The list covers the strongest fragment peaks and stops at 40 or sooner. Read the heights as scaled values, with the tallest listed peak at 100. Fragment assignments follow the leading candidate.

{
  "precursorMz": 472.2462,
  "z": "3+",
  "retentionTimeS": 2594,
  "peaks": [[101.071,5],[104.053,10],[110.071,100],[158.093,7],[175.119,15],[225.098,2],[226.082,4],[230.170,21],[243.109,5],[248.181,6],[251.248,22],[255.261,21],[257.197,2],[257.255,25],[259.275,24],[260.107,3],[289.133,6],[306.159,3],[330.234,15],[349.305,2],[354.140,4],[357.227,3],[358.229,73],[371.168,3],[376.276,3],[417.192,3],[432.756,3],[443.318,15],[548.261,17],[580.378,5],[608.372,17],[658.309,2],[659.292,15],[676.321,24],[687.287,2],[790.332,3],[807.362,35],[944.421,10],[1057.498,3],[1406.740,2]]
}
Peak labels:
m/z 110.071: imm(H)
m/z 358.229: b1
m/z 807.362: y6
m/z 676.321: y5
m/z 230.170: tag ion
m/z 608.372: b3
m/z 548.261: y4
m/z 330.234: a1
m/z 443.318: a2
m/z 659.292: y5-17
m/z 175.119: y1
m/z 104.053: imm(M)
m/z 944.421: y7
m/z 158.093: y1-17
m/z 289.133: y2-17
m/z 580.378: a3
m/z 101.071: imm(Q)
m/z 243.109: int(QN)
m/z 306.159: y2
m/z 417.192: y3-17
m/z 260.107: int(MQ)
m/z 1057.498: y8
m/z 790.332: y6-17
m/z 371.168: int(QNQ)
Sequence: [TMT6plex]-QIHMQNQMR - near certain
Modified residues: a TMT 6/10/11-plex tag on the N-terminus; Chemical formula: C55[13C]4H100N19[15N]O16S2; Share of listed intensity explained: 76%; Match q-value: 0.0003; Source protein: Plasminogen receptor (KT) (MGAL_10B078552, A0A8B6H5B8); Location: 31-39; Neutral mass: 1413.717 Da; Stretches of unproven order: N6-Q7

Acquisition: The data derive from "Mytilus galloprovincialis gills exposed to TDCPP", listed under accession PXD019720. Species: Mytilus galloprovincialis. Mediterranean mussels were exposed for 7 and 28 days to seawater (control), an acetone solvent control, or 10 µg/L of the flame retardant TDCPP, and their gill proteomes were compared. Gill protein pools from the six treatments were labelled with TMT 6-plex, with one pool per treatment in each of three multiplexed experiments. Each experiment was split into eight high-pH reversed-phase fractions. The sample was digested using trypsin. Instrument | LTQ Orbitrap Elite.